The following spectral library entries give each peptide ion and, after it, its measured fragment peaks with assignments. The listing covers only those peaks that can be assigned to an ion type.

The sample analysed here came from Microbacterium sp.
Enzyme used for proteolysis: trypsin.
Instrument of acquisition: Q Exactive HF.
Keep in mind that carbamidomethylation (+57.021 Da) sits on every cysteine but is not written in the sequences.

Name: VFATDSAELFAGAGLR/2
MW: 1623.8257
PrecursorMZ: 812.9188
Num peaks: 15
120.0809 70 imm(F)
175.1183 10 y1+
219.1488 87 a2+
247.1442 100 b2+
318.1815 13 b3+
473.2815 36 y5+
544.3175 33 y6+
691.3879 58 y7+
804.4759 55 y8+
933.5143 55 y9+
1004.5522 38 y10+
1091.5780 50 y11+
1206.6096 57 y12+
1307.6598 66 y13+
1378.6937 78 y14+
Reliability: high